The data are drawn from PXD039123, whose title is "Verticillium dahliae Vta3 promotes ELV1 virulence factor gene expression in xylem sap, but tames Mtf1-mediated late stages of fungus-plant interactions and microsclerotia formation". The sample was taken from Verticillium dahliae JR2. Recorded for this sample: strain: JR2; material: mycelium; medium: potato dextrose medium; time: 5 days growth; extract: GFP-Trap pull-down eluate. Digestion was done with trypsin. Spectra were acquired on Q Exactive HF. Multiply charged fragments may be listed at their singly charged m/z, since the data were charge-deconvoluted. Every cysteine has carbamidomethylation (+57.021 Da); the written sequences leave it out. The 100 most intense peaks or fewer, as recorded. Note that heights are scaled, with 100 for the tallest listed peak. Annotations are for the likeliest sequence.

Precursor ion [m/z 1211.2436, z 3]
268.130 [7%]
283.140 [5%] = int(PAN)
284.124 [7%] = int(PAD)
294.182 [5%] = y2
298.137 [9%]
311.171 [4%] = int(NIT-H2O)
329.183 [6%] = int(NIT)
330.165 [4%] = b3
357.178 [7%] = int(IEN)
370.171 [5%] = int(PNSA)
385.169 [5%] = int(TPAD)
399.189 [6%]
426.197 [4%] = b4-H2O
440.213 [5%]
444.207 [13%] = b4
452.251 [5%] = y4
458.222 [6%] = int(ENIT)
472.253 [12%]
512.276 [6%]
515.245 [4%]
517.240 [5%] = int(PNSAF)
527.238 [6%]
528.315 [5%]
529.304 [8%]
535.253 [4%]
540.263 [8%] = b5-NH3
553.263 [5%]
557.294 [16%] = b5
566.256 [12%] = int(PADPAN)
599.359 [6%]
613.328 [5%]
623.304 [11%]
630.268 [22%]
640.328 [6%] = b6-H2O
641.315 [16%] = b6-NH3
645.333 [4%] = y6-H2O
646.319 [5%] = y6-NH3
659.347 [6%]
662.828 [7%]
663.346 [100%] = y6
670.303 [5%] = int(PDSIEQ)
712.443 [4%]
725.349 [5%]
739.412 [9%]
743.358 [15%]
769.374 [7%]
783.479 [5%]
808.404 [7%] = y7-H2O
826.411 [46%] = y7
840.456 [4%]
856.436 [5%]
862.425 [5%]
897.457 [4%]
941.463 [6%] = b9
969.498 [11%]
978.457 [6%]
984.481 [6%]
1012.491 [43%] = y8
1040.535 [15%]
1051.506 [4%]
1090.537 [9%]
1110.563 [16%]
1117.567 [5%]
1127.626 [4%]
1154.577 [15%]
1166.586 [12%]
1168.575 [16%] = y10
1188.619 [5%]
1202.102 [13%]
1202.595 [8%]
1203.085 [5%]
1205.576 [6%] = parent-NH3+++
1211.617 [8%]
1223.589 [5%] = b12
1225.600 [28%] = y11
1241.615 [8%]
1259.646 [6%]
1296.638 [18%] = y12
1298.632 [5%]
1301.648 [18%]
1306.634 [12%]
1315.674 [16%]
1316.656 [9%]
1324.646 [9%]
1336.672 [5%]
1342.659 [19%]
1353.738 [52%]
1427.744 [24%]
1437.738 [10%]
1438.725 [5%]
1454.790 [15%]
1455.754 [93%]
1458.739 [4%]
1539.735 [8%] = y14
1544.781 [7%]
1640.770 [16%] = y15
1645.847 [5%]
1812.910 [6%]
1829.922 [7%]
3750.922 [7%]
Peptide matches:
1. SIENITPADPANPDSIEQVTNEAGGVWYPNSAFK | good
Modified residues: none; Molecular formula: C160H239N41O56; Theoretical neutral mass: 3630.7114 Da; Cleavages seen: 15 of 33; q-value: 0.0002; Order not shown by the fragments: S1-E3, T6-D9, P10-N12, P13-V19, N21-E22, G25-V26, P29-N30, S31-A32, F33-K34